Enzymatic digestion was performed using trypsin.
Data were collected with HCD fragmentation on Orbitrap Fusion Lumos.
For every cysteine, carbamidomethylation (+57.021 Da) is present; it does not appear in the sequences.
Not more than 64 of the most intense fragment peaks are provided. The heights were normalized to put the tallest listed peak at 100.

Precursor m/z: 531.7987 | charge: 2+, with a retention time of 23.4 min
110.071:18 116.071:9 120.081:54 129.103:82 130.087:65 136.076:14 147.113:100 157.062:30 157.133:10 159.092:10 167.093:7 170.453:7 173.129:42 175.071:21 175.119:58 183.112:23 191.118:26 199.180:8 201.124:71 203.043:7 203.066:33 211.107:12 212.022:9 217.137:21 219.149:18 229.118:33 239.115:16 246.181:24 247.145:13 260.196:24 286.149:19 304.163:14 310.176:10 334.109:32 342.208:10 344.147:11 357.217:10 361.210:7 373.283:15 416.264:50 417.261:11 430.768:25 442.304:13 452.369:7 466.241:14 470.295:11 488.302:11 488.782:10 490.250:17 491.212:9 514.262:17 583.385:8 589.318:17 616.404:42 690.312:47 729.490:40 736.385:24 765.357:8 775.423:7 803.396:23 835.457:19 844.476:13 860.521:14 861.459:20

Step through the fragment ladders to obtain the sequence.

With m/z 531.7987 and charge 2+, the precursor has a neutral mass of 1061.583 Da.

Beginning at water plus a proton (19.018), read the y ions from the C-terminus:
y1 147.113: +128.095 = K
y2 260.196: +113.083 = L/I
y3 373.283: +113.087 = L/I
y4 488.302: +115.019 = D
y5 616.404: +128.102 = K
y6 729.490: +113.086 = L/I
y7 860.521: +131.031 = M
Taking the last y ion from MH+ leaves 202.07 = a gap that fits A + M, or D + S (order open)

Series: b; read from: N-terminus; start: a proton (1.007):
b2 203.066: +202.059 = a gap that fits A + M, or D + S (order open)
b3 334.109: +131.043 = M
b 690.312: +356.203 = unidentified residues
b 803.396: +113.084 = L/I
Delta (MH+ - H2O - last b): 241.18 = a gap that fits K + L/I (order open)

These singly charged ions give only part of the sequence: {202.059}MLKDLLK. Leu and Ile weigh the same, so both are written L.

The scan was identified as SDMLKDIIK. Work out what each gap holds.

202.059: SD, 202.059 by calculation
Whole peptide: calculated 1061.579 Da, measured 1061.583.

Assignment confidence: 99%
Ion assignments: 129.10 y1-H2O | 130.09 y1-NH3 | 147.11 y1 | 175.07 a2 | 203.07 b2 | 260.20 y2 | 334.11 b3 | 373.28 y3 | 430.77 y7(2+) | 470.30 y4-H2O | 488.30 y4 | 616.40 y5 | 690.31 b6 | 729.49 y6 | 803.40 b7 | 860.52 y7